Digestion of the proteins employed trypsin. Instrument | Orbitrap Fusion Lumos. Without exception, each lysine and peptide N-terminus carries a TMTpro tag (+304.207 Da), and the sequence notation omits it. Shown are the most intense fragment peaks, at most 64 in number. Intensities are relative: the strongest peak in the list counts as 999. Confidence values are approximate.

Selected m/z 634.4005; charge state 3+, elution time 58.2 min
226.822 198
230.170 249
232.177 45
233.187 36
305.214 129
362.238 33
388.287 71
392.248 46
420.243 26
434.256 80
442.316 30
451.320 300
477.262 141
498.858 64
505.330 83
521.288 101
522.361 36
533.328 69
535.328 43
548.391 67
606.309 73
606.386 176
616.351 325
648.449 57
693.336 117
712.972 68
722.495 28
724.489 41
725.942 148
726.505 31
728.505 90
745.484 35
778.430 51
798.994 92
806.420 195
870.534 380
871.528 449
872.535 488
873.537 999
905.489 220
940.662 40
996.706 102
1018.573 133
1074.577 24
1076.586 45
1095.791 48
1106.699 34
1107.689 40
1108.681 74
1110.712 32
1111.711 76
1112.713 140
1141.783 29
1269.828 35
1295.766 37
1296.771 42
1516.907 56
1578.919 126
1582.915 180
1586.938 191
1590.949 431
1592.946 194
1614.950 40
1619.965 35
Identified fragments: 451.320 = y1, 442.316 = y2++, 996.706 = y3, 498.858 = y3++, 548.391 = y4++, 648.449 = y6++, 712.972 = y7++, 362.238 = b1, 477.262 = b2, 606.309 = b3, 693.336 = b4, 806.420 = b5, 905.489 = b6, 1018.573 = b7, 725.942 = b8++, 778.430 = a5, 305.214 = intact tag
Top candidate: GDESLVIKK
Confidence: 99%
Also possible: none close
Modifications: only the fixed ones | Formula: C67[13C]21H152N14[15N]6O24 | Theoretical neutral mass: 1900.1815 Da | Precursor mass error: -1.0 ppm | Precursor neutral mass: 1900.180 Da | Order not fixed by the main ion series: none